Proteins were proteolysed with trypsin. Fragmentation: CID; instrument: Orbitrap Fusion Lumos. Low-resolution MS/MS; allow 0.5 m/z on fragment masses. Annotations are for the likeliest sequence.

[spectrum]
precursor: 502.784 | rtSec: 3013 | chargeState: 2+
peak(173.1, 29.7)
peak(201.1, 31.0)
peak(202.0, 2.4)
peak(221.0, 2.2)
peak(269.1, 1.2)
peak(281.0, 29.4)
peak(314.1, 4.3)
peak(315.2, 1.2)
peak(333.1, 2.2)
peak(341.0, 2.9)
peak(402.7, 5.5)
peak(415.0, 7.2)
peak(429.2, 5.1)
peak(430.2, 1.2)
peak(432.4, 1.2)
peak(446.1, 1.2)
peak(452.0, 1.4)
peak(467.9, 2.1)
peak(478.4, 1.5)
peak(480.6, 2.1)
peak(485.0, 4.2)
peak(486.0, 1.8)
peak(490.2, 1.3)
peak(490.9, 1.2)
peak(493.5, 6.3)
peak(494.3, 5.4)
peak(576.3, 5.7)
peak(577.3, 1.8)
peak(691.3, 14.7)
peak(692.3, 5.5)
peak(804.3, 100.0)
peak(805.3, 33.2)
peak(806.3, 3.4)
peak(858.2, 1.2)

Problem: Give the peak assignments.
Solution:
333.1 y(3)+
576.3 y(6)+
691.3 y(7)+
804.3 y(8)+
402.7 y(8)++
201.1 b(2)+
314.1 b(3)+
429.2 b(4)+
173.1 a(2)+
430.2 b(4)+ iso1
577.3 y(6)+ iso1
692.3 y(7)+ iso1
805.3 y(8)+ iso1

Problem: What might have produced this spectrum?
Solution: TVLDGSVSVK
Est. probability: 99%
Other candidates: none

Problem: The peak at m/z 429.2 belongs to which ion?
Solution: mz=429.2; ion=b(4)+; description=the first 4 residues (TVLD), charge 1+

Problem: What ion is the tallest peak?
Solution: The annotation at m/z 804.3 is y(8)+, which stands for the last 8 residues (LDGSVSVK), charge 1+.

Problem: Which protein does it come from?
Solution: Uncharacterized protein (PIBRA_LOCUS6294, A0A9P0TBR5, Pieris brassicae), residues 336 to 345; it is shared, with other genes numbering 1.

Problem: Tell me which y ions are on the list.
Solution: y3, y6, y7 and y8.